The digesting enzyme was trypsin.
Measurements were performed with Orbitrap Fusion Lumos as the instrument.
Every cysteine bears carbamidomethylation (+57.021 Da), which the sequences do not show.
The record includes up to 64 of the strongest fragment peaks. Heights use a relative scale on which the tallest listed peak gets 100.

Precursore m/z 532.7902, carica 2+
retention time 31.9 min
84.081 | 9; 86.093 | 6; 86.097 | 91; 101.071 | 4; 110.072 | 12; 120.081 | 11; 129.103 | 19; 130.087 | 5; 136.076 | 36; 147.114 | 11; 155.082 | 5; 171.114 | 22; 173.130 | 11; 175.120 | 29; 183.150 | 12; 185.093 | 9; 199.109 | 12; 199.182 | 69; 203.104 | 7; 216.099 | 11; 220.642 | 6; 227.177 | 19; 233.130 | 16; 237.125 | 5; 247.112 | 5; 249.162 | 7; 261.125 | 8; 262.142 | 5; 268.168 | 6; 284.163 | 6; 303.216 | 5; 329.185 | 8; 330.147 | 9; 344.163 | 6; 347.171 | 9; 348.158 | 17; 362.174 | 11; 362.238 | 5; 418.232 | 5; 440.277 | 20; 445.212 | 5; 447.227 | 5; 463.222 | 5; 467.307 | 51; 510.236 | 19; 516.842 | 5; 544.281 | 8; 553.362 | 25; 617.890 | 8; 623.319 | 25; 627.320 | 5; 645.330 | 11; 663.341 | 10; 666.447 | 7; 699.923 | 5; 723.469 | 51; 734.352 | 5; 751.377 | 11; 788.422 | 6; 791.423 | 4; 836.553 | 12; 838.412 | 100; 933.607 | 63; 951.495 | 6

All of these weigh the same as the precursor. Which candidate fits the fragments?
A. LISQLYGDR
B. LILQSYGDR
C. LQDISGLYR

The answer is A.

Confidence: very strong, 99%
Ions assigned:
y7	838.412
imm(L/I)	86.097
a2	199.182
imm(Y)	136.076
y1	175.120
y5	623.319
y4	510.236
b2	227.177
SQ internal	216.099
y6	751.377
y3	347.171
ISQ internal	329.185
y8	951.495
y6-17	734.352
imm(Q)	101.071
Another precursor seems to contribute: TPYTTVPLGIIHKR (3+, m/z 532.65): b2 199.109, y2 303.216, b3 362.174, y3 440.277, b4 463.222, y4 553.362, b6 663.341, y5 666.447, y6 723.469, y7 836.553, y8 933.607